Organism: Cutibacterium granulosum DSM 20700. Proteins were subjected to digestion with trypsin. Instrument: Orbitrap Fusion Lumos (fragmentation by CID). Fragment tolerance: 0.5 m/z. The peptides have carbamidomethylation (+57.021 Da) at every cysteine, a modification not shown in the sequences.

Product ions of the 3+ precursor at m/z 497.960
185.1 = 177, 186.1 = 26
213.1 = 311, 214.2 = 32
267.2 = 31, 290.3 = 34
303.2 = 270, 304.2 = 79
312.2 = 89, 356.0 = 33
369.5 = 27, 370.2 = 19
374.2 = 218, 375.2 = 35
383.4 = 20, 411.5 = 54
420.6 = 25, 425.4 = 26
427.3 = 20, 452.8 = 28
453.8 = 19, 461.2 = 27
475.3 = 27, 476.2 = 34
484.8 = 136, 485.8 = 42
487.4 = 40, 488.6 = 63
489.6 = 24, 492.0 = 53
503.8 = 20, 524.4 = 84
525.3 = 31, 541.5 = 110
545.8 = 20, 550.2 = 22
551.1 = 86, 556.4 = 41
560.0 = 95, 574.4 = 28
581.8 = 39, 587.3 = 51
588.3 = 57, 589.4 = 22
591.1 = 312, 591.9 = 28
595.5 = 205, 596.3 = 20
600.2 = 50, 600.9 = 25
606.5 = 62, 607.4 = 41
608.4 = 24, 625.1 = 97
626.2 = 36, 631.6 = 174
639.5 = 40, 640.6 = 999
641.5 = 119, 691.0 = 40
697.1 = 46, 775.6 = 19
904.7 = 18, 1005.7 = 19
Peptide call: VLVVLGHGETLAGAR (0.99)
Modifications: none
Theoretical neutral mass: 1490.8569 Da
Explained intensity: 70%
Bonds covered: 9 of 14
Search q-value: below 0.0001
Taxon: Cutibacterium granulosum
Stretches of unproven order: G6-E9, G13-R15
Explained peaks:
185.1 = 177 a2, 186.1 = 26 ?
213.1 = 311 b2, 214.2 = 32 ?
267.2 = 31 ?, 290.3 = 34 ?
303.2 = 270 y3, 304.2 = 79 ?
312.2 = 89 b3, 356.0 = 33 ?
369.5 = 27 ?, 370.2 = 19 ?
374.2 = 218 y4, 375.2 = 35 y4 iso1
383.4 = 20 ?, 411.5 = 54 ?
420.6 = 25 ?, 425.4 = 26 ?
427.3 = 20 ?, 452.8 = 28 b9^2
453.8 = 19 ?, 461.2 = 27 ?
475.3 = 27 ?, 476.2 = 34 ?
484.8 = 136 y10^2, 485.8 = 42 ?
487.4 = 40 y5, 488.6 = 63 ?
489.6 = 24 ?, 492.0 = 53 ?
503.8 = 20 ?, 524.4 = 84 b5
525.3 = 31 b5 iso1, 541.5 = 110 y11^2
545.8 = 20 ?, 550.2 = 22 ?
551.1 = 86 b11-18^2, 556.4 = 41 ?
560.0 = 95 b11^2, 574.4 = 28 ?
581.8 = 39 ?, 587.3 = 51 ?
588.3 = 57 y6, 589.4 = 22 y6 iso1
591.1 = 312 y12^2, 591.9 = 28 ?
595.5 = 205 b12^2, 596.3 = 20 ?
600.2 = 50 ?, 600.9 = 25 ?
606.5 = 62 ?, 607.4 = 41 ?
608.4 = 24 ?, 625.1 = 97 ?
626.2 = 36 ?, 631.6 = 174 y13-18^2
639.5 = 40 ?, 640.6 = 999 y13^2
641.5 = 119 ?, 691.0 = 40 ?
697.1 = 46 y14^2, 775.6 = 19 ?
904.7 = 18 ?, 1005.7 = 19 b10